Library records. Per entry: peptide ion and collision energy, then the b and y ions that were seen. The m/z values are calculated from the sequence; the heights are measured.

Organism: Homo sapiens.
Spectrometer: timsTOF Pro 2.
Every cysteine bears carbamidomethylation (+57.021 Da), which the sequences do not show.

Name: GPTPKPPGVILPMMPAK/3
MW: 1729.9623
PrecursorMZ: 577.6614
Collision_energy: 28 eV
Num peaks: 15
315.203 11 y3
337.672 68 y6^2
416.240 100 b9^2
446.243 39 y4
481.277 25 b5
577.284 10 y5
578.330 29 b6
625.854 59 y12^2
674.336 67 y6
675.382 10 b7
732.404 23 b8
787.420 26 y7
831.472 57 b9
944.556 23 b10
1416.774 27 b14

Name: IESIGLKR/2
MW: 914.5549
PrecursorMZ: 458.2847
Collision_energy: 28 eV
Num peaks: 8
243.134 9 b2
303.214 20 y2
330.166 27 b3
416.298 14 y3
473.319 55 y4
586.404 28 y5
673.436 100 y6
802.478 48 y7

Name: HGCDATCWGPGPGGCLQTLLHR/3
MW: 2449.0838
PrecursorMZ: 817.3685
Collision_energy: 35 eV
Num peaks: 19
312.178 31 y2
425.262 63 y3
523.184 55 b9^2
538.346 28 y4
626.335 81 y11^2
639.394 13 y5
642.230 99 b6
654.846 100 y12^2
703.372 68 y13^2
731.883 13 y14^2
767.452 49 y6
906.356 59 b17^2
988.340 45 b8
1045.361 72 b9
1157.020 15 y21^2
1199.436 27 b11
1251.663 38 y11
1308.684 31 y12
1405.737 38 y13

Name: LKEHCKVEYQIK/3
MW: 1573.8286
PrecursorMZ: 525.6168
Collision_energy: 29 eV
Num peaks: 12
388.255 11 y3
508.288 10 b4
512.766 78 b8^2
551.319 100 y4
594.298 40 b9^2
658.327 47 b10^2
667.332 73 y10^2
680.361 52 y5
731.380 69 y11^2
779.430 53 y6
907.525 40 y7
1067.555 50 y8

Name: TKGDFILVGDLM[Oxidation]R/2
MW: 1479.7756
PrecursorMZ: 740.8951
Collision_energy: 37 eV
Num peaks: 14
230.150 80 b2
287.171 100 b3
402.198 80 b4
435.238 29 y3
550.265 44 y4
607.287 35 y5
662.351 18 b6
706.355 61 y6
775.435 35 b7
819.439 47 y7
874.503 18 b8
932.523 21 y8
1046.552 78 b10
1251.640 9 y11

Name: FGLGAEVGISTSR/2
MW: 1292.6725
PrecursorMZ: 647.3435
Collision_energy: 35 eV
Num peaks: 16
262.151 22 y2
318.181 12 b3
363.199 44 y3
375.203 34 b4
446.240 15 b5
450.231 57 y4
563.315 41 y5
575.282 25 b6
620.336 64 y6
674.351 14 b7
719.405 100 y7
848.447 48 y8
919.484 24 y9
976.506 66 y10
1089.590 18 y11
1146.611 14 y12

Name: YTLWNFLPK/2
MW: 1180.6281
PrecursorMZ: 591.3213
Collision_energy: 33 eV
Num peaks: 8
244.166 70 y2
265.118 61 b2
357.250 98 y3
378.202 38 b3
618.361 27 y5
678.325 46 b5
804.440 18 y6
917.524 100 y7

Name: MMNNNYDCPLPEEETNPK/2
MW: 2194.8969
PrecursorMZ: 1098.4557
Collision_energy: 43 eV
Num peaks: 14
358.208 64 y3
491.174 28 b4
588.299 45 y5
605.217 54 b5
717.341 62 y6
768.280 73 b6
883.307 34 b7
943.437 68 y8
1056.521 41 y9
1153.573 41 y10
1253.475 30 b10
1313.604 57 y11
1428.631 100 y12
1591.694 93 y13

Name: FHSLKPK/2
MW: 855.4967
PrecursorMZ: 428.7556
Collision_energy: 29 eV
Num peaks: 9
244.166 47 y2
285.135 100 b2
372.167 37 b3
372.261 35 y3
485.251 7 b4
485.345 26 y4
572.377 73 y5
613.346 3 b5
709.436 3 y6

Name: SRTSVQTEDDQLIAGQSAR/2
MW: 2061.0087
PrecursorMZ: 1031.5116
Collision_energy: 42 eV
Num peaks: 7
943.532 46 y9
1004.464 100 b9
1058.559 64 y10
1119.491 18 b10
1247.550 52 b11
1403.676 82 y13
1473.718 36 b13

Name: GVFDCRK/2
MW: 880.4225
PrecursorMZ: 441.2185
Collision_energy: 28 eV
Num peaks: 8
303.214 7 y2
304.166 4 b3
463.245 100 y3
578.271 50 y4
579.223 6 b5
725.340 63 y5
735.324 2 b6
824.408 8 y6

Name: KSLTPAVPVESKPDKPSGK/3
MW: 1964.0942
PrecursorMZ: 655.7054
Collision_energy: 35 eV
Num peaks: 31
329.218 46 b3
364.701 43 y7^2
388.219 49 y4
397.742 43 b8^2
430.266 26 b4
472.264 46 y9^2
516.314 71 y5
527.319 53 b5
536.785 88 y10^2
586.320 22 y11^2
598.356 90 b6
634.846 68 y12^2
684.380 37 y13^2
697.424 53 b7
719.899 46 y14^2
728.394 100 y7
768.425 35 y15^2
789.448 43 b15^2
794.477 12 b8
818.949 23 y16^2
856.489 22 y8
893.545 63 b9
919.007 36 y18^2
943.521 30 y9
1022.588 10 b10
1072.563 26 y10
1109.620 36 b11
1171.632 41 y11
1268.684 47 y12
1367.753 47 y13
1535.843 25 y15